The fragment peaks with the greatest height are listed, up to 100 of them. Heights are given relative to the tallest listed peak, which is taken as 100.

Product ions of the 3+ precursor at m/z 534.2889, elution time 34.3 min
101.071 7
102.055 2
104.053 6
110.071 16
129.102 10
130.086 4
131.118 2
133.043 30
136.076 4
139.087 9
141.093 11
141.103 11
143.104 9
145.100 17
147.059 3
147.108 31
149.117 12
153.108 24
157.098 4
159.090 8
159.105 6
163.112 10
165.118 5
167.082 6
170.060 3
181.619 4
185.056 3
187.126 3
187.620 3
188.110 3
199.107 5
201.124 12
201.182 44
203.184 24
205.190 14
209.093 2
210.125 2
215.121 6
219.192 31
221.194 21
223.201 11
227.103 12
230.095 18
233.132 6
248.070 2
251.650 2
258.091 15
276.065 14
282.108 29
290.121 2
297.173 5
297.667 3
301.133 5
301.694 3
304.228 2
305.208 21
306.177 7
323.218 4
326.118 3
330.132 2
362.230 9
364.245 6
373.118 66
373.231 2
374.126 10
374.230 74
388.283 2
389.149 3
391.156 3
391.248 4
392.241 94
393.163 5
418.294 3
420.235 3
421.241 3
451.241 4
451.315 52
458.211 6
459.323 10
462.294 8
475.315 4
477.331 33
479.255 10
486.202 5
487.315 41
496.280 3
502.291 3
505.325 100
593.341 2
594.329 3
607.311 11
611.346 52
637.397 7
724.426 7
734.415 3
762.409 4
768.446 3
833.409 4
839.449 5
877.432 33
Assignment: [iTRAQ8plex]-SLPC[Carbamidomethyl]DIC[Carbamidomethyl]K[iTRAQ8plex] - 0.99
PTMs: an iTRAQ 8-plex tag on the N-terminus, carbamidomethylation on C4, carbamidomethylation on C7 and an iTRAQ 8-plex tag on K8; Molecular formula: C54[13C]14H117N17[15N]2O20S2; Theoretical neutral mass: 1599.8574 Da; Matched intensity: 44%; Bonds covered: 6 of 7; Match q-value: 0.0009; Order not fixed by the main ion series: P3-C4
Marked peaks:
133.043,imm(C(cam))
297.667,y2-NH3^2
305.208,intact tag
306.177,y2^2
364.245,a1
373.118,internal PC[Carbamidomethyl]D
389.149,internal C[Carbamidomethyl]DI
392.241,b1
420.235,y4^2
451.315,y1
477.331,a2
487.315,b2-H2O
505.325,b2
611.346,y2
724.426,y3
734.415,a4
762.409,b4
839.449,y4
877.432,b5

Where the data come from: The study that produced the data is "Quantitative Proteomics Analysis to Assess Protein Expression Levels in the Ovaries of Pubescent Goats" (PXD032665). The sample was taken from Capra hircus. Conditions of this sample: strain: Anhui white goat; material: ovary; itraq mix: prepubertal and pubertal ovaries. Digestion was done with trypsin. Run on Q Exactive HF.